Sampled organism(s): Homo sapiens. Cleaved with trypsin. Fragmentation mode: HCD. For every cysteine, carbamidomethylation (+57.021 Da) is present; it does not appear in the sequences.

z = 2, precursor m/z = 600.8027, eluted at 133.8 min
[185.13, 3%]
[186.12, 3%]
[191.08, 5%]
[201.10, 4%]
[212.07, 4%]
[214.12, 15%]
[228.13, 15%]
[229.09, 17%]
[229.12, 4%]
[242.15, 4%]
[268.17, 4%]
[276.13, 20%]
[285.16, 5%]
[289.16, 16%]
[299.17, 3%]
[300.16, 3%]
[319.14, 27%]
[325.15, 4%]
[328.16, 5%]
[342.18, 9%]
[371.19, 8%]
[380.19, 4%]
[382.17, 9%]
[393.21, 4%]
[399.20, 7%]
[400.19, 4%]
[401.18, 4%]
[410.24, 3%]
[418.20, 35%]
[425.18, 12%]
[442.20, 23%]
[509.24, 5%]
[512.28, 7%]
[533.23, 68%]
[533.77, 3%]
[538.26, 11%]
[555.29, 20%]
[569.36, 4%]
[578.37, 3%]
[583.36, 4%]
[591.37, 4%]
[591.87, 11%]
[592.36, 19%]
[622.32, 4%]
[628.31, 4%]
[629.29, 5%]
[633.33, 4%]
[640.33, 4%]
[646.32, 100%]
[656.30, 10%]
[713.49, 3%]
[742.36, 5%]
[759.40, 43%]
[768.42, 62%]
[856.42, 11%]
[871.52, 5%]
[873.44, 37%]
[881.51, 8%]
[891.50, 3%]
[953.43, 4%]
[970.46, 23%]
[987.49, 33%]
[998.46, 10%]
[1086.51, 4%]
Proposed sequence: [+43.0058]-GLNNLLDENR - 0.99
Elemental formula: C48H81N17O19
Calculated monoisotopic mass: 1199.5895 Da
Error: +1.2 ppm
Bond coverage: 7 of 9
Species: Homo sapiens
Precursor neutral mass: 1199.591 Da
Labelled peaks: 646.32 y5, 533.23 y4, 759.40 y6, 873.44 y7, 418.20 y3, 987.49 y8, 970.46 y8-NH3, 442.20 b4, 555.29 b5, 229.09 int NN, 289.16 y2, 214.12 b2, 228.13 int LN, 425.18 b4-NH3, 856.42 y7-NH3, 538.26 b5-NH3, 342.18 int LNN, 629.29 y5-NH3, 328.16 b3, 628.31 y5-H2O, 400.19 y3-H2O, 401.18 y3-NH3, 229.12 int LD, 201.10 int NN-CO, 186.12 a2